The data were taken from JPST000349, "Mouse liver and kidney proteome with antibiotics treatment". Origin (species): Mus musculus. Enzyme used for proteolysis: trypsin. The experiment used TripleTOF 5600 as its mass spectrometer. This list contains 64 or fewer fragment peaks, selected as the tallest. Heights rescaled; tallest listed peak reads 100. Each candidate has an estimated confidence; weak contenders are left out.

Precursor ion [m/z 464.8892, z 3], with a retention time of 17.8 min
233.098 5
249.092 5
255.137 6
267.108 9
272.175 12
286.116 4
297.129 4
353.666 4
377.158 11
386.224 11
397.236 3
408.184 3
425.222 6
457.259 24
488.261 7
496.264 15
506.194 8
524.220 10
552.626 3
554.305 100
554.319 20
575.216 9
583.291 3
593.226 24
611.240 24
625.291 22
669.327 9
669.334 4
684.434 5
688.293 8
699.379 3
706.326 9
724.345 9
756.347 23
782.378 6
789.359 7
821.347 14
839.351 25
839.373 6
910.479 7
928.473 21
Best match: EHQESLDPANPR (99%)
Modified residues: none
Molecular formula: C57H89N19O22
Theoretical neutral mass: 1391.6430 Da
Precursor error: +2.0 ppm
Bond coverage: 7 of 11
Protein match: Cytochrome P450 2C44 (Cyp2c23, E9Q5K4)
Position in protein: 254-265
Species: Mus musculus
Observed mass: 1391.646 Da
Order not shown by the fragments: E1-H2, Q3-E4, A9-N10, P11-R12
Peak annotations: 267.108 -> b2 | 272.175 -> y2 | 353.666 -> b6-H2O++ | 377.158 -> b3-H2O | 457.259 -> y4 | 506.194 -> b4-H2O | 524.220 -> b4 | 554.305 -> y5 | 593.226 -> b5-H2O | 611.240 -> b5 | 669.334 -> y6 | 706.326 -> b6-H2O | 821.347 -> b7-H2O | 839.351 -> b7